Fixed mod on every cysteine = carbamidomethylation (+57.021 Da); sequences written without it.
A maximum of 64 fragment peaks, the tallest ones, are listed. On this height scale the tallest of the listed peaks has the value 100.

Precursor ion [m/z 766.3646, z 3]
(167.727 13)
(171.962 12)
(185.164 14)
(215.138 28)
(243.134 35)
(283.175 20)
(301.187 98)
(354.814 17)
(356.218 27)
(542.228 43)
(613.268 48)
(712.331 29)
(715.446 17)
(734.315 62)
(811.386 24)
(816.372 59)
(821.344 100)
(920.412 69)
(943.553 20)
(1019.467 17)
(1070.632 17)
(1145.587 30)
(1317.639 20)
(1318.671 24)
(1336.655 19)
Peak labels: 301.19 [y3] | 734.32 [y7] | 821.34 [y8] | 920.41 [y9] | 816.37 [y16²⁺] | 243.13 [b2] | 356.22 [b3] | 283.18 [y3-H2O] | 215.14 [a2] | 542.23 [int. PPSME] | 613.27 [int. PPSMEA]
Candidate: ELLFYPPSMEAVVSGESCPGK (confidence 0.90)
Precursor mass error: -1.6 ppm; Precursor neutral mass: 2296.072 Da; Order not fixed by the main ion series: E1-L2, F4-Y5, P6-V12, G15-C18, P19-K21

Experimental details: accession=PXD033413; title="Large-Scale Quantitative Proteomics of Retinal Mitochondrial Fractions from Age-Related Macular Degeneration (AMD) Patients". Biological source: Homo sapiens. The sample: material: retinal pigment epithelium, organelle-enriched fraction; clinical group: no AMD (Minnesota Grading System stage 1). The protease used was trypsin. Spectra from Orbitrap Fusion Lumos.